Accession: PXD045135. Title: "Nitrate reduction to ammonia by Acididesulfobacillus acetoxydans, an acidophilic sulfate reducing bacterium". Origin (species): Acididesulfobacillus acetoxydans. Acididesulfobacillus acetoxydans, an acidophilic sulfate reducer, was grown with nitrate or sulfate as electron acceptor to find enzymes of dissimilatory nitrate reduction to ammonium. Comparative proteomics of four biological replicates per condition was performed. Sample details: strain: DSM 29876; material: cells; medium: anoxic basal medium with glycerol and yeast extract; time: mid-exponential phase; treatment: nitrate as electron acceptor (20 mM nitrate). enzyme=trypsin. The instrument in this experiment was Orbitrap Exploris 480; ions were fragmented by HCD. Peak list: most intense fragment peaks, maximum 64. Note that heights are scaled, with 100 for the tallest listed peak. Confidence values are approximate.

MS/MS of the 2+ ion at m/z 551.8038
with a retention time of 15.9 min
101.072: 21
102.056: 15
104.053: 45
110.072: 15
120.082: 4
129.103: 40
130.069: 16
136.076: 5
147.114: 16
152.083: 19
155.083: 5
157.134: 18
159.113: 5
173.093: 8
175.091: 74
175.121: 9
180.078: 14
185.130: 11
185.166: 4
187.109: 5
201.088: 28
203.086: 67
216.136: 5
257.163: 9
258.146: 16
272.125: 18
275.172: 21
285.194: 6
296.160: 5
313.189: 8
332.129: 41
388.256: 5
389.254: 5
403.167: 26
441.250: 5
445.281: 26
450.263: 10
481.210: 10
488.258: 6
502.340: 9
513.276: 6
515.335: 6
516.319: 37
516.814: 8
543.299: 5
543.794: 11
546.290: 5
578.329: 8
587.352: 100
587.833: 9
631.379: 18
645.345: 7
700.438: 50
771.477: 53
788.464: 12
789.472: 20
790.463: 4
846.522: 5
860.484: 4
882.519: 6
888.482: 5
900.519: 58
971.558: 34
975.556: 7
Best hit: MAEAIAAGIQK
Estimated confidence: firm
Mods: none | Formula: C47H83N13O15S | Precursor mass error: +7.1 ppm | Share of listed intensity explained: 73% | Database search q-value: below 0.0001 | From protein: Anaerobic nitric oxide reductase flavorubredoxin (DEACI_1566, A0A8S0WYQ5) | Species: Acididesulfobacillus acetoxydans | Measured neutral mass: 1101.593 Da | Residues whose order the peaks leave open: none
Peak identities: 101.072 (immonium Q), 102.056 (immonium E), 104.053 (immonium M), 129.103 (y1-H2O), 147.114 (y1), 157.134 (internal-AI-CO), 173.093 (internal-AE-CO), 175.091 (a2), 185.130 (internal-AI), 201.088 (internal-AE), 203.086 (b2), 257.163 (y2-H2O), 258.146 (y2-NH3), 272.125 (internal-AEA), 275.172 (y2), 313.189 (internal-IAAG), 332.129 (b3), 388.256 (y3), 403.167 (b4), 445.281 (y4), 516.319 (y5), 587.352 (y6), 700.438 (y7), 771.477 (y8), 900.519 (y9), 971.558 (y10)